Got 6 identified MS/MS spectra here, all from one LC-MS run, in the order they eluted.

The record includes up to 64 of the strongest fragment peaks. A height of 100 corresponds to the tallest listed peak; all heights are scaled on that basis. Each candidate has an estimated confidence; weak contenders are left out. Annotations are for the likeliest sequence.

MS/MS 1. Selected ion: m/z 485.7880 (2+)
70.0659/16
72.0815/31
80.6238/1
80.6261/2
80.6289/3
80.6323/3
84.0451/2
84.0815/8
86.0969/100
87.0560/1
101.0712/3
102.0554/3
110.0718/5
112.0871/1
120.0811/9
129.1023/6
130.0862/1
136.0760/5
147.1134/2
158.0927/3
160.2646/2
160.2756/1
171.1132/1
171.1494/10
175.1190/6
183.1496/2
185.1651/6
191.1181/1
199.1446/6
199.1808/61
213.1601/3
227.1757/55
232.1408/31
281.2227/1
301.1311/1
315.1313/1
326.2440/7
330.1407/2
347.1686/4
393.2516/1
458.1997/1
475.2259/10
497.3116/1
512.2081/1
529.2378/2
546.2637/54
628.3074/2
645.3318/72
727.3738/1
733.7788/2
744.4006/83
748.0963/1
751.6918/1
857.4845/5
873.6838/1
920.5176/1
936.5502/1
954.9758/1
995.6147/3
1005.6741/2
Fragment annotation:
175.1190	y1
232.1408	y2
347.1686	y3
475.2259	y4
546.2637	y5
645.3318	y6
744.4006	y7
857.4845	y8
227.1757	b2
326.2440	b3
158.0927	y1-17
330.1407	y3-17
458.1997	y4-17
529.2378	y5-17
628.3074	y6-17
727.3738	y7-17
199.1808	a2
171.1132	VA internal
171.1494	VV-28 internal
185.1651	LV-28 internal
199.1446	VV internal
213.1601	LV internal
315.1313	AQD internal
72.0815	immonium V
84.0451	immonium Q-17
86.0969	immonium L/I
101.0712	immonium Q
112.0871	immonium R-17
Ranking:
- LLVVAQDGR (almost certain, 99%)

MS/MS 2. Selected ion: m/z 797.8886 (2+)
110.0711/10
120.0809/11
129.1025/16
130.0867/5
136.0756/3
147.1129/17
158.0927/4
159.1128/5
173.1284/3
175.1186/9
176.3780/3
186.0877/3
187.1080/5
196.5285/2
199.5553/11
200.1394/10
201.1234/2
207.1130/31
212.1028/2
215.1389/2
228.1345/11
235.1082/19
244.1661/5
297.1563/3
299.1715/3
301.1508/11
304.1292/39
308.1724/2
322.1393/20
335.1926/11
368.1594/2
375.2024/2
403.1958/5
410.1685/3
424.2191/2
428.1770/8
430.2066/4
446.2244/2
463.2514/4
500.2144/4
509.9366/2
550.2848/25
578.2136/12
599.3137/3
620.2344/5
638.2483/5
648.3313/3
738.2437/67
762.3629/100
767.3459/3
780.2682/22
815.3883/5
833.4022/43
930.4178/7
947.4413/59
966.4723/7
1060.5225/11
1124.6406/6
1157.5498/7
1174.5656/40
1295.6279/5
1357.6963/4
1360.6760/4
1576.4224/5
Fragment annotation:
147.1129	y1
335.1926	y3
463.2514	y4
550.2848	y5
947.4413	y9
1060.5225	y10
1174.5656	y11
1360.6760	y13
235.1082	b2
322.1393	b3
648.3313	b6
833.4022	b8
129.1025	y1-18
130.0867	y1-17
446.2244	y4-17
815.3883	y8-18
930.4178	y9-17
1157.5498	y11-17
304.1292	b3-18
403.1958	b4-18
207.1130	a2
158.0927	NA-28 internal
159.1128	SV-28 internal
186.0877	NA internal
187.1080	SV internal
200.1394	NL-28 internal
228.1345	NL internal
299.1715	LNA internal
301.1508	SVN internal
428.1770	PDSQ internal
120.0809	immonium F
Ranking:
- SFSVNLNAPDSQSTK (almost certain, 99%)

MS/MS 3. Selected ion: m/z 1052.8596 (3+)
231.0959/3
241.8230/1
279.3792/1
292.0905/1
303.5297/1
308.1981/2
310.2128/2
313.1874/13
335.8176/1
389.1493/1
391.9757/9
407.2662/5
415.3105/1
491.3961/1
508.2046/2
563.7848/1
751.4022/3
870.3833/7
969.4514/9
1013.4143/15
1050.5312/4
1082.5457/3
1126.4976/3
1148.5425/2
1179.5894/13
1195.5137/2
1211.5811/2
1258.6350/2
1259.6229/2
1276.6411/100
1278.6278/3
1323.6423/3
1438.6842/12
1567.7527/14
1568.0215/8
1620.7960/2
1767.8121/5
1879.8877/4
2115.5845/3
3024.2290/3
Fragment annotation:
870.3833	y7
969.4514	y8
1082.5457	y9
1179.5894	y10
1276.6411	y11
313.1874	b3
1050.5312	b9
1323.6423	b11
1438.6842	b12
1767.8121	b15
1258.6350	y11-18
1259.6229	y11-17
1620.7960	b14-18
231.0959	TE internal
308.1981	IPP internal
310.2128	PIV internal
389.1493	C[Carbamidomethyl]ID internal
407.2662	PPIV internal
508.2046	TENY internal
Ranking:
- AQILPNHFEC[Carbamidomethyl]IDVTEIPPIVTENYSEK (highly likely, 90%)

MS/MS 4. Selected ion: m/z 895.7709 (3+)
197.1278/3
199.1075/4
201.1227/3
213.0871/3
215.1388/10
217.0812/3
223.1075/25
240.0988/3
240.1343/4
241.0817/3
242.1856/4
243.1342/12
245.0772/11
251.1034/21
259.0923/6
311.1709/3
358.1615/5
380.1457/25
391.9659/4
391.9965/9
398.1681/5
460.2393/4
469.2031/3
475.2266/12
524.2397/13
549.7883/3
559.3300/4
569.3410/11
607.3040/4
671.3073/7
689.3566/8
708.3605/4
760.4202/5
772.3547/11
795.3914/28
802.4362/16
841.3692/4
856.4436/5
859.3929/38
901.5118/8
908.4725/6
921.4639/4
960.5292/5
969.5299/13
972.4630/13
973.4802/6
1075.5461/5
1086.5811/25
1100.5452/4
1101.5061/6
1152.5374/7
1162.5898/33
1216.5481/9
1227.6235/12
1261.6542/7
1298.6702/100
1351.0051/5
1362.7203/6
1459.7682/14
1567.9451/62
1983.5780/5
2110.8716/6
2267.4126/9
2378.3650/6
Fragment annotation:
524.2397	y4
671.3073	y5
772.3547	y6
859.3929	y7
972.4630	y8
1101.5061	y9
1216.5481	y10
242.1856	b2
856.4436	b7
969.5299	b8
549.7883	b9^2+
1227.6235	b10
460.2393	y4-64
607.3040	y5-64
708.3605	y6-64
795.3914	y7-64
841.3692	y7-18
908.4725	y8-64
1152.5374	y10-64
Ranking:
- LKETQQQIEELEDEISTFTM[Oxidation]EK (highly likely, 90%)

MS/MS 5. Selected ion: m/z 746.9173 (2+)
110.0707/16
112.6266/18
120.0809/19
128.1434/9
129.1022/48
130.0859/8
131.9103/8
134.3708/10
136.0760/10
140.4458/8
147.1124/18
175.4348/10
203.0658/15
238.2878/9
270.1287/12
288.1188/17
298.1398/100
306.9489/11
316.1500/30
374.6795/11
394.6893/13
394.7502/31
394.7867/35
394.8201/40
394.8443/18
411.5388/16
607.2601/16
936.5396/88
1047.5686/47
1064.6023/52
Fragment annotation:
147.1124	y1
936.5396	y8
1064.6023	y9
203.0658	b2
316.1500	b3
129.1022	y1-18
130.0859	y1-17
1047.5686	y9-17
298.1398	b3-18
288.1188	SAE internal
136.0760	immonium Y
Ranking:
- DSLIQYLSAELLK (highly likely, 90%)

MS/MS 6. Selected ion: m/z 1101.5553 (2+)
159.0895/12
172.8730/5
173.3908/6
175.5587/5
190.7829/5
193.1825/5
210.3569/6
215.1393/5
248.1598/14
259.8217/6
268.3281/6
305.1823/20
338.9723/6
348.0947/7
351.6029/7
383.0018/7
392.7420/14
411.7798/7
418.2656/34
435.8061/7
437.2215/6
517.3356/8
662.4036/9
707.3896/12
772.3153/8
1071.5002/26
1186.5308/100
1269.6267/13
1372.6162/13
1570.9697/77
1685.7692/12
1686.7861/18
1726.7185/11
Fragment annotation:
248.1598	y2
305.1823	y3
418.2656	y4
517.3356	y5
772.3153	b6
1071.5002	b9
1186.5308	b10
1372.6162	b11
1685.7692	b14
707.3896	y13-17^2+
159.0895	immonium W
1686.7861	b14 isotope
Ranking:
- DRDQEQSVLDWIEAVLGTK (highly likely, 90%)

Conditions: Biological source: Schistosoma mansoni. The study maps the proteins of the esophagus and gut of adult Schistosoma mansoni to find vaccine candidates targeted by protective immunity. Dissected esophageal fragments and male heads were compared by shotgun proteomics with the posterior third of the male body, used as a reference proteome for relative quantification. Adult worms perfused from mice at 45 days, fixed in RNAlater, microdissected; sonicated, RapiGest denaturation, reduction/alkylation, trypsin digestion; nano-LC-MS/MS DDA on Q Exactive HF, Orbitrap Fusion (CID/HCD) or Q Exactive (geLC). Recorded for this sample: material: esophageal fragment; time: adult, 45 days after mouse infection. Protein cleavage by trypsin.